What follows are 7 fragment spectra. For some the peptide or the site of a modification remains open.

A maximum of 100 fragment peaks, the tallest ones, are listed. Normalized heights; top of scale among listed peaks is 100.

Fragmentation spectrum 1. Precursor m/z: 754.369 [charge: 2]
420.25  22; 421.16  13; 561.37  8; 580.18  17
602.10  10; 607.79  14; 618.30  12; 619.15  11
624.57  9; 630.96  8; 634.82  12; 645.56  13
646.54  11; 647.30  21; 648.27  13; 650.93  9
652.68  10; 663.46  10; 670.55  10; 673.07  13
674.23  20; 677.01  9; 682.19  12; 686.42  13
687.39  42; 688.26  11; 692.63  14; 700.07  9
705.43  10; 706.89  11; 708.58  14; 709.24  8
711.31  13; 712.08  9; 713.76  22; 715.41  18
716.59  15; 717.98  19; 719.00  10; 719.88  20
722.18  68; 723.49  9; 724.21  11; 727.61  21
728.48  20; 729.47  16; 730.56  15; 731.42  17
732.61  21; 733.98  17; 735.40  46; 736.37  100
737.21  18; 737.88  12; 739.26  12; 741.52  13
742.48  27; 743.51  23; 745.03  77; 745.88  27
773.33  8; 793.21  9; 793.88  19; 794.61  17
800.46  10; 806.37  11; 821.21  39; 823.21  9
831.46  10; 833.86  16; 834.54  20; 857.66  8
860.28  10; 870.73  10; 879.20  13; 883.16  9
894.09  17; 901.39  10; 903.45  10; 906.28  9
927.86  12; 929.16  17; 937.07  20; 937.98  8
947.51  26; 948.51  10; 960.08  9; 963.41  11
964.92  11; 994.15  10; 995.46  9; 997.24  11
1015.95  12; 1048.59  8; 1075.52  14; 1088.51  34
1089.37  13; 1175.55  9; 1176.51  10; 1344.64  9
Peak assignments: 420.25 is y3 +SWK; 687.39 is y6 +PAV; 834.54 is y7 +M[+15.9949]; 947.51 is y8 +I; 1075.52 is y9 +Q; 561.37 is b5; 674.23 is b6 +I; 821.21 is b7 +M[+15.9949]; 1088.51 is b10 +PAV; 1175.55 is b11 +S; 901.39 is b8-NH3; 1344.64 is b12-NH3; 745.03 is p-H2O(2+); 688.26 is y6 13C; 948.51 is y8 13C; 1089.37 is b10 13C
Best candidate: VDM[+15.9949]AQIM[+15.9949]PAVSWK
Match confidence: high, 99%

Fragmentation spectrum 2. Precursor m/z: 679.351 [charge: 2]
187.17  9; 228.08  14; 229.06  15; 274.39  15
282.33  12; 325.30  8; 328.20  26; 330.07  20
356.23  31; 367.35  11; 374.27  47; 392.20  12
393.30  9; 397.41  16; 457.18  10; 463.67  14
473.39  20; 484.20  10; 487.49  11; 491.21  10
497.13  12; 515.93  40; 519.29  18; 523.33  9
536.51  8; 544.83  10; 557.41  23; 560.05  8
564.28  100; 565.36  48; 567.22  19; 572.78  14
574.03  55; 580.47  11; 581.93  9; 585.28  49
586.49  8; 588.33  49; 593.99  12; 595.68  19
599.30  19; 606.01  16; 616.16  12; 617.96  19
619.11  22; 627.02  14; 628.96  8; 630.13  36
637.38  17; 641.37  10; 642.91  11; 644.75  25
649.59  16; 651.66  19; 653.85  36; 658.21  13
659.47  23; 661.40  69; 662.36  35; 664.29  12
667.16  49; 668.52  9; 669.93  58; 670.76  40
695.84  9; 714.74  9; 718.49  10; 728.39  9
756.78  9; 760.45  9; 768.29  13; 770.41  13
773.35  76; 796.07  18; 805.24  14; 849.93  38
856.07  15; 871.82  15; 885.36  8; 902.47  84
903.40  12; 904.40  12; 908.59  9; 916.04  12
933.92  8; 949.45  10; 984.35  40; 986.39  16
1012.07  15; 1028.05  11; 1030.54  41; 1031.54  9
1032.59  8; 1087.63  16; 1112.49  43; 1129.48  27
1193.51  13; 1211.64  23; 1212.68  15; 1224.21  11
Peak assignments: 374.27 is y3 +QVK; 473.39 is y4 +V; 588.33 is y5 +D; 773.35 is y7 +GQ; 902.47 is y8 +E; 1030.54 is y9 +Q; 515.93 is y9(2+); 1129.48 is y10 +V; 229.06 is b2 +DL; 328.20 is b3 +V; 585.28 is b5 +QE; 770.41 is b7 +GQ; 885.36 is b8 +D; 984.35 is b9 +V; 1112.49 is b10 +Q; 1211.64 is b11 +V; 356.23 is y3-H2O; 567.22 is b5-H2O; 903.40 is y8 13C; 1031.54 is y9 13C; 1212.68 is b11 13C
Best candidate: DLVQEGQDVQVK
Match confidence: high, 99%

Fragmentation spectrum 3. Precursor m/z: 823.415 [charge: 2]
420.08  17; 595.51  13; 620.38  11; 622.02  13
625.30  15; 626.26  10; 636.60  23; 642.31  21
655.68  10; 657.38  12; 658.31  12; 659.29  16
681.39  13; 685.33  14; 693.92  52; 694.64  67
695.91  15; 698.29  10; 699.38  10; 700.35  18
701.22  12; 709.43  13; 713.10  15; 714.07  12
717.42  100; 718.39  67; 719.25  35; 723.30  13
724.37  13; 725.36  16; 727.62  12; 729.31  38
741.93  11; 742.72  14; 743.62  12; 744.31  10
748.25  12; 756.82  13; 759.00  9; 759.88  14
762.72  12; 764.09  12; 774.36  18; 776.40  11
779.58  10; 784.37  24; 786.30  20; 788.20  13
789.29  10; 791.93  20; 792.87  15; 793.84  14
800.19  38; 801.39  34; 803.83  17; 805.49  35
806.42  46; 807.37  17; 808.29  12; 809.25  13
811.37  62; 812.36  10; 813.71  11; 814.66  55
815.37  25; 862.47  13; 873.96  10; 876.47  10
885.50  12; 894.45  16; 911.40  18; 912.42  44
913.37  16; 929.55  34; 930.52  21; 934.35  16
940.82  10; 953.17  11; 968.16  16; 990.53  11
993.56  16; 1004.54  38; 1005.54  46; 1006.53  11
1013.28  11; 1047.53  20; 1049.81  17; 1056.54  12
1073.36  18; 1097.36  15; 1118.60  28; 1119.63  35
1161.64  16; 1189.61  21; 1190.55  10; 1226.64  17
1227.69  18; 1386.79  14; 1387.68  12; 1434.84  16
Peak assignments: 620.38 is y5; 717.42 is y6 +P; 1004.54 is y8 +WT; 1118.60 is y9 +N; 1189.61 is y10 +A; 595.51 is y10(2+); 642.31 is b6; 929.55 is b8 +WT; 1226.64 is b11 +PSL; 699.38 is y6-H2O; 700.35 is y6-NH3; 625.30 is b6-NH3; 811.37 is b7-NH3; 911.40 is b8-H2O; 912.42 is b8-NH3; 814.66 is p-H2O(2+); 812.36 is b7-NH3 13C; 913.37 is b8-NH3 13C; 930.52 is b8 13C; 1190.55 is y10 13C
Best candidate: VIEDANWTPSLSWK
Match confidence: high, 99%

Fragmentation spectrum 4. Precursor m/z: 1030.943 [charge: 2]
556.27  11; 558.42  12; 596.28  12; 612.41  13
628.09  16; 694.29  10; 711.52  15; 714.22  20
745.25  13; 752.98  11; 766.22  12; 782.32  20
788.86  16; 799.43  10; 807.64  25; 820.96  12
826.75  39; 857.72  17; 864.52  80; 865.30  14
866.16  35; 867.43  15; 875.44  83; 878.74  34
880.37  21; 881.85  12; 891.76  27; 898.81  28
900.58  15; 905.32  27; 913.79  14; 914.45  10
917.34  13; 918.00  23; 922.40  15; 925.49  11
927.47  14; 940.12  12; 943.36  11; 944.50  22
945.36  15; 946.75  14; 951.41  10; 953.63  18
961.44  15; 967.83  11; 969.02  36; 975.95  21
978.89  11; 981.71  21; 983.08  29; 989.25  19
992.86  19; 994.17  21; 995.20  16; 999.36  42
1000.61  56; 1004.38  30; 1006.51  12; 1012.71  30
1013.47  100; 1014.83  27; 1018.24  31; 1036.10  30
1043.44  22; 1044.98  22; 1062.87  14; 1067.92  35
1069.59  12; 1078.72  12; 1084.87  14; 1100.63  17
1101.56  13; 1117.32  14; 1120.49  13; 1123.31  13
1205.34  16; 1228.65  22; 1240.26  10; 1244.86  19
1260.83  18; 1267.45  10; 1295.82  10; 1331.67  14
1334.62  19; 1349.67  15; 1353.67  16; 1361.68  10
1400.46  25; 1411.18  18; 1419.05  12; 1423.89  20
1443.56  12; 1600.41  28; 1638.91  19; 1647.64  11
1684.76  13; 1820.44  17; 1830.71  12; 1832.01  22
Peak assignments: 944.50 is y8; 1004.38 is b9; 1117.32 is b10 +I; 1353.67 is b12 +HV; 945.36 is y8 13C
Best candidate: AVDEAGC[+57.0215]DWIHVDVM[+15.9949]DGR
Match confidence: fairly high, 90%

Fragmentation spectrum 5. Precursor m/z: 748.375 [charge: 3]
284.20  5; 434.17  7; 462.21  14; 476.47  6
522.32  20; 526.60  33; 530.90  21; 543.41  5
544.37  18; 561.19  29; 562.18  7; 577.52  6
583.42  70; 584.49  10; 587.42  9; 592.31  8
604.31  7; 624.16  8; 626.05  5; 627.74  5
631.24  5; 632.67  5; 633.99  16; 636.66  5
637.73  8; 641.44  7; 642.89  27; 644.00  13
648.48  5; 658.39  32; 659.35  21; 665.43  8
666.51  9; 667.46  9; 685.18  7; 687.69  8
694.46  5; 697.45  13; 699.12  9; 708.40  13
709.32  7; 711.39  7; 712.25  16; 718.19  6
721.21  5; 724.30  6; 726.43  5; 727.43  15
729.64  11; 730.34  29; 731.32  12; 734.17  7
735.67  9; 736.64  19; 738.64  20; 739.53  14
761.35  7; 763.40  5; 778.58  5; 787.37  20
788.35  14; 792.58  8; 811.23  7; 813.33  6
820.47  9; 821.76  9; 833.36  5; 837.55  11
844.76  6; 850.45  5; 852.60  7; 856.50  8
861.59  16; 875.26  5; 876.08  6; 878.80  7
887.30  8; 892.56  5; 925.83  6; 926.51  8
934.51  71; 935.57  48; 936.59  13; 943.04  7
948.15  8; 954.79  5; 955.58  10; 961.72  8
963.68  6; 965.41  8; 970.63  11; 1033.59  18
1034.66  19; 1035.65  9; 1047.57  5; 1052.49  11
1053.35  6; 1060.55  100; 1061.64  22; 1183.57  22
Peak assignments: 522.32 is y4; 763.40 is y6 +QL; 850.45 is y7 +S; 1060.55 is y9 +PL; 530.90 is y9(2+); 587.42 is y10(2+) +I; 637.73 is y11(2+) +T; 712.25 is b7; 856.50 is b9 +GS; 1183.57 is b12 +LTI; 592.31 is b12(2+); 697.45 is b14(2+) +PL; 861.59 is b17(2+) +SQL; 970.63 is b19(2+) +FA; 1052.49 is b11-H2O; 526.60 is b11-H2O(2+); 583.42 is b12-H2O(2+); 961.72 is b19-H2O(2+); 1053.35 is b11-H2O 13C; 1061.64 is y9 13C
Best candidate: HGADEAMGSLTIPLSQLFAER
Match confidence: high, 99%

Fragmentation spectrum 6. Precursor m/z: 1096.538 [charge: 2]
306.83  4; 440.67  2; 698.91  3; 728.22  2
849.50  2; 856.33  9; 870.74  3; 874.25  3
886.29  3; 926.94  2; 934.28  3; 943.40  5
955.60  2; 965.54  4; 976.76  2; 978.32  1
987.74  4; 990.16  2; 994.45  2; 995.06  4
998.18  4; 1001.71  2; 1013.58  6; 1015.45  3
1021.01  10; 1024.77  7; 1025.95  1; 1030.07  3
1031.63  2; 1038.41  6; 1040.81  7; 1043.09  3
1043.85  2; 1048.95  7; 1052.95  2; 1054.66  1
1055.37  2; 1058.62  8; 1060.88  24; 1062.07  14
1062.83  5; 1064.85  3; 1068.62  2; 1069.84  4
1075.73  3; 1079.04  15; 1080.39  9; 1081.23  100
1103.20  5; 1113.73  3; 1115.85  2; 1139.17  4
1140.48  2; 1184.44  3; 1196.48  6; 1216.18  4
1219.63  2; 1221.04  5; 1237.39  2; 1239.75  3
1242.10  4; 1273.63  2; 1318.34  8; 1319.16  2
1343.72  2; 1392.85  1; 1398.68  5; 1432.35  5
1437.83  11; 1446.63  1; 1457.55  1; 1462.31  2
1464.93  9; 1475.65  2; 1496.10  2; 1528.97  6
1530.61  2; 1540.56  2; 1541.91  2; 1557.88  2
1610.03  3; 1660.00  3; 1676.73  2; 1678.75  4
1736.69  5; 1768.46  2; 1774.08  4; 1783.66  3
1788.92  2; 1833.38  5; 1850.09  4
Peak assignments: 728.22 is y7; 856.33 is y8 +Q; 1343.72 is y13; 1676.73 is y16 +DAM[+15.9949]; 1060.88 is y20(2+); 978.32 is b9; 1079.04 is b10 +T; 1237.39 is b12 +GT; 1038.41 is y10-H2O; 1196.48 is y12-H2O
Best candidate: AIMISDAM[+15.9949]ETGTVQINSAPAR
Match confidence: medium, 70%
Lower-ranked matches: AIM[+15.9949]ISDAMETGTVQINSAPAR (very low, 20%)
These differ only in where the modification sits.

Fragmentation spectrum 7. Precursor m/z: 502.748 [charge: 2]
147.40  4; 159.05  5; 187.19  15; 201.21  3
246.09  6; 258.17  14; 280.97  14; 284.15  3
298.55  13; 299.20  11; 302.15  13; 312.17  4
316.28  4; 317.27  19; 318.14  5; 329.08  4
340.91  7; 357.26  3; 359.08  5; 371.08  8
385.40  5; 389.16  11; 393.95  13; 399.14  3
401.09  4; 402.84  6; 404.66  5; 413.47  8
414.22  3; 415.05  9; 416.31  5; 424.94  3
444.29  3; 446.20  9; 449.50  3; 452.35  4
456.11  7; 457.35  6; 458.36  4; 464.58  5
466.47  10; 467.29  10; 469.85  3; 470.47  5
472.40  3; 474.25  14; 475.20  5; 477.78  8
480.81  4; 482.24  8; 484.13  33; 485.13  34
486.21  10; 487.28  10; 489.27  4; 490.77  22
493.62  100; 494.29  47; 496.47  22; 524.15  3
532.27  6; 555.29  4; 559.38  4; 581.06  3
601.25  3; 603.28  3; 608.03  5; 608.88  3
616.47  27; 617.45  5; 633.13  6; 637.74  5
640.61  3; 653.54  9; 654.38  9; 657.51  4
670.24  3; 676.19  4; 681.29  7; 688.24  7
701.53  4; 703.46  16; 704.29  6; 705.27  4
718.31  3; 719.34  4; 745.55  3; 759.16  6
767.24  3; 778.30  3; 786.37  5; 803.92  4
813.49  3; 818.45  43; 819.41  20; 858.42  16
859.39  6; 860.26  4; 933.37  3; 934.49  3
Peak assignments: 317.27 is y3 +AVK; 446.20 is y4 +E; 616.47 is y6 +IG; 703.46 is y7 +S; 818.45 is y8 +D; 467.29 is y9(2+) +D; 187.19 is b2 +AD; 302.15 is b3 +D; 389.16 is b4 +S; 559.38 is b6 +IG; 688.24 is b7 +E; 858.42 is b9 +AV; 299.20 is y3-H2O; 284.15 is b3-H2O; 371.08 is b4-H2O; 159.05 is a2; 474.25 is a5; 493.62 is p-H2O(2+); 617.45 is y6 13C; 704.29 is y7 13C; 819.41 is y8 13C; 859.39 is b9 13C
Best candidate: ADDSIGEAVK
Match confidence: high, 99%

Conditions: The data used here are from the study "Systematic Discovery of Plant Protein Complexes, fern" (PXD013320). Taxon: Ceratopteris richardii. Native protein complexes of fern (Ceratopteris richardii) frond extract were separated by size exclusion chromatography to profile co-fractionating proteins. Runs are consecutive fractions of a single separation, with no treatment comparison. Protein cleavage by trypsin. Spectrometer: Orbitrap Fusion. Fragment m/z values are accurate only to about 0.5.